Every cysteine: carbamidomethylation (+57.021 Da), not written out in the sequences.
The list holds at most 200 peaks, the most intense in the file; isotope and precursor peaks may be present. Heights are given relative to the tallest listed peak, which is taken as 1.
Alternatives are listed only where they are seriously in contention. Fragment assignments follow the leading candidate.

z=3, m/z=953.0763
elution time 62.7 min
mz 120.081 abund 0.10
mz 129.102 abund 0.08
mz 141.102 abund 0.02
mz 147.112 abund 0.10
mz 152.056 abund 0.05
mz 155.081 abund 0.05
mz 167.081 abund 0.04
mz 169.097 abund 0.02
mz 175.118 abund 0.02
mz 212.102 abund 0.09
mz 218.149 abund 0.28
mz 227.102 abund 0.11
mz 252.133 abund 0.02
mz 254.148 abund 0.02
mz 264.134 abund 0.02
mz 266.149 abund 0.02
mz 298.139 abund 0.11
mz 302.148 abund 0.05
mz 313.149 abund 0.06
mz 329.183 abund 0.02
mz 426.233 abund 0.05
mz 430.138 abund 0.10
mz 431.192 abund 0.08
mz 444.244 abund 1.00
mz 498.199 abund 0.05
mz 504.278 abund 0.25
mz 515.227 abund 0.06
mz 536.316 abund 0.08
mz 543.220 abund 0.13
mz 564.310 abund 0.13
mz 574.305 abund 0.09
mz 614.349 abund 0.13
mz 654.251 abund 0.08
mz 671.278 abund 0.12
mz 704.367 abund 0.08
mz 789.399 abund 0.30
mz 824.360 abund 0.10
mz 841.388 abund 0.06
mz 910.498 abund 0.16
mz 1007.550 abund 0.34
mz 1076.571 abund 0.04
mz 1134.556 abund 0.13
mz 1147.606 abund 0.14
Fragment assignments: 147.112: y1+ +K | 218.149: y2+ +A | 444.244: y4+ +PE | 614.349: y6+ +GI | 910.498: y9+ +PAQ | 1007.550: y10+ +P | 504.278: y10++ | 129.102: y1-H2O+ | 329.183: y3-H2O+ | 426.233: y4-H2O+ | 1076.571: y11-H3PO4+ | 1147.606: y12-H3PO4+ | 574.305: y12-H3PO4++ | 789.399: y16-H3PO4++ | 430.138: b4-H3PO4+ | 543.220: b5-H3PO4+ | 671.278: b6-H3PO4+ | 841.388: b8-H3PO4+ | 141.102: int(PA-CO) | 155.081: int(PG) | 169.097: int(PA) | 212.102: int(NP) | 227.102: int(PE) | 266.149: int(PPA) | 298.139: int(PEA) | 302.148: int(PGF) | 431.192: int(PGFE) | 564.310: int(PPAQGI) | 120.081: imm. F
Sequence: MDS[+79.9663]NIQGIENPGFEAS[+79.9663]PPAQGIPEAK
Est. probability: 99%
Mods: phosphorylation on S3 and phosphorylation on S16
Chemical formula: C116H183N31O47P2S
Calculated monoisotopic mass: 2856.2079 Da
Intensity explained: 84%
Cleavages seen: 6 of 25
Protein's organism: Homo sapiens
Stretches of unproven order: M1-S16, P18-Q20, G21-I22, P23-E24

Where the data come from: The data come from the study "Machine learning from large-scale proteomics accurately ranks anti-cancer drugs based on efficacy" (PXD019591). Sample source (organism): Homo sapiens. Sample details: material: cancer cell line. The sample was digested using trypsin. Instrument | Q Exactive Plus.